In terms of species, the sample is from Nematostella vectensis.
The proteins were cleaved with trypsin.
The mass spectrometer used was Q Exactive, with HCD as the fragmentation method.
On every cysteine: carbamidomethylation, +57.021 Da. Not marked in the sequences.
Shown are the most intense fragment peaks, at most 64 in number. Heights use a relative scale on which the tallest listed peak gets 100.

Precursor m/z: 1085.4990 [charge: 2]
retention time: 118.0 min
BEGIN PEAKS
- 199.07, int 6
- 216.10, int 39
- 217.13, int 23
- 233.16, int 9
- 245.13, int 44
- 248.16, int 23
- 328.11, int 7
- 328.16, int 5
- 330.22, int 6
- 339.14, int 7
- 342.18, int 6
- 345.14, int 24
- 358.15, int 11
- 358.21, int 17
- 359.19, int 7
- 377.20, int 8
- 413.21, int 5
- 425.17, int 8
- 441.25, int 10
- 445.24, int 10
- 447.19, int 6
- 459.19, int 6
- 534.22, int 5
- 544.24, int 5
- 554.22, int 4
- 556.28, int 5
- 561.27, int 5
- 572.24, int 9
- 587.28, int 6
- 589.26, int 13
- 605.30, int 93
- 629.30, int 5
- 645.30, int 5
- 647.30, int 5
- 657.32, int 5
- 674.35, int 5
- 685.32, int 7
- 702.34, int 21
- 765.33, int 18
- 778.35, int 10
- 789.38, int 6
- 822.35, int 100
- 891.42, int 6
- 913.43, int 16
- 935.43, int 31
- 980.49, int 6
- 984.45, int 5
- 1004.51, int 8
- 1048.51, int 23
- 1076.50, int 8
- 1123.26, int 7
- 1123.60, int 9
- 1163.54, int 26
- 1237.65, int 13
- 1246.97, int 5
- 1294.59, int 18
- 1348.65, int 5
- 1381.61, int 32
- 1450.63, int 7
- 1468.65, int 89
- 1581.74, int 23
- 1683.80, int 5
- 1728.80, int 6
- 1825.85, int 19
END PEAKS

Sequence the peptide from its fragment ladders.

The neutral mass is 2168.983 Da for the 2+ precursor at m/z 1085.4990.

Stepping through the y ions from the C-terminus, beginning from water plus a proton (19.018):
y2 248.16: +229.14 = a gap consistent with K + T
y3 377.20: +129.04 = E
y5 605.30: +228.10 = a gap consistent with D + L/I, or E + V, or M + P, or N + N
y6 765.33: +160.03 = C(+57.02)
y7 822.35: +57.02 = G
y8 935.43: +113.08 = L/I
y9 1048.51: +113.08 = L/I
y10 1163.54: +115.03 = D
y11 1294.59: +131.05 = M
y12 1381.61: +87.02 = S
y13 1468.65: +87.04 = S
y14 1581.74: +113.09 = L/I
y15 1728.80: +147.06 = F
y16 1825.85: +97.05 = P
What remains between the final y ion and the whole peptide (MH+)? 344.14 = an unread stretch

The b series is read from the N-terminus and starts from a proton (1.007):
b2 216.10: +215.09 = a gap consistent with N + T, or Q + S
b3 345.14: +129.04 = E
b5 589.26: +244.12 = a gap consistent with F + P, or L/I + M
b6 702.34: +113.08 = L/I
b7 789.38: +87.04 = S
b ion 1348.65: +559.27 = an unread stretch

These steps get as far as [215.09]EPFLSSMDLLGC[228.10]E[229.14], leaving the gaps open. I and L are not distinguished.

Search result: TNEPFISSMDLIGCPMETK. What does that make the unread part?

Gap 215.09 -> TN (215.091)
Gap 228.10 -> PM (228.093)
Gap 229.14 -> TK (229.143)
Calculated mass 2168.979 Da; observed 2168.983 Da.

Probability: 0.99
Peak identities:
  822.35 y(7)
  605.30 y(5)
  1468.65 y(13)
  245.13 internal-PF
  216.10 b(2)
  1381.61 y(12)
  935.43 y(8)
  1163.54 y(10)
  345.14 b(3)
  217.13 internal-PF-CO
  1048.51 y(9)
  1581.74 y(14)
  248.16 y(2)
  702.34 b(6)
  1825.85 y(16)
  765.33 y(6)
  1294.59 y(11)
  358.21 internal-PFI
  913.43 y(16)^2
  589.26 b(5)
  445.24 internal-PFIS
  572.24 b(5)-NH3
  425.17 b(4)-NH3
  1076.50 precursor-H2O^2
  377.20 y(3)
  328.11 b(3)-NH3
  1450.63 y(13)-H2O
  685.32 b(6)-NH3
  359.19 y(3)-H2O
  1728.80 y(15)
  789.38 b(7)
  199.07 b(2)-NH3
  459.19 internal-PMET
  447.19 internal-SMDL
  587.28 y(5)-H2O
  674.35 a(6)
  1348.65 b(12)
  561.27 a(5)